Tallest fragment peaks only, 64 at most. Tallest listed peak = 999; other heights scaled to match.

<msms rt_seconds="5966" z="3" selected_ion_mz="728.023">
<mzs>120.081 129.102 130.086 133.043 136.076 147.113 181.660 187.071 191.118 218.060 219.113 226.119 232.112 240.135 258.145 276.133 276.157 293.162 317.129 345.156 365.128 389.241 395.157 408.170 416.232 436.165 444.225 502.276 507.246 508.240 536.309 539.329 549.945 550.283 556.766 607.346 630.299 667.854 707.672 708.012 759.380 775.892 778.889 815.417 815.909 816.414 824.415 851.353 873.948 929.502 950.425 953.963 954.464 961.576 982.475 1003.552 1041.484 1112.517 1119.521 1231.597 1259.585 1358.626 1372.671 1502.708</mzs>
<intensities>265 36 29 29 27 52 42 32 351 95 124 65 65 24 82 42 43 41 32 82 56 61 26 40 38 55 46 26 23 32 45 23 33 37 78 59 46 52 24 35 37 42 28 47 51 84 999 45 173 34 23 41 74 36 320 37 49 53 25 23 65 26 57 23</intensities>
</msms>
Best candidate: AFGC[Carbamidomethyl]VPTDEEDRVVAFLEK
Confidence: 99%
Lower-ranked matches: nothing close
Elemental formula: C96H148N24O32S; From protein: Mannose-1-phosphate guanylyltransferase (manB, L7N6A5); Taxon: Mycobacterium tuberculosis
Fragment annotation: y1 (147.113) | y2 (276.157) | y3 (389.241) | y4 (536.309) | y5 (607.346) | y8 (961.576) | y11(2+) (667.854) | y13(2+) (775.892) | y14(2+) (824.415) | y15(2+) (873.948) | y17(2+) (982.475) | b2 (219.113) | b3 (276.133) | b4 (436.165) | b17(2+) (953.963) | y1-H2O (129.102) | y1-NH3 (130.086) | y2-H2O (258.145) | y14-H2O(2+) (815.417) | y14-NH3(2+) (815.909) | a2 (191.118) | a4 (408.170) | int. GC[Carbamidomethyl] (218.060) | int. GC[Carbamidomethyl]V (317.129) | int. FGC[Carbamidomethyl] (365.128) | immonium F (120.081) | immonium C(cam) (133.043) | y14-NH3(2+) 13C (816.414) | b17(2+) 13C (954.464)

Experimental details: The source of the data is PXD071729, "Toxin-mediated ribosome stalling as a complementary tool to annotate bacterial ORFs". This one is from Mycobacterium tuberculosis H37Rv. Protein digestion was performed with trypsin. Acquisition instrument: Orbitrap Eclipse.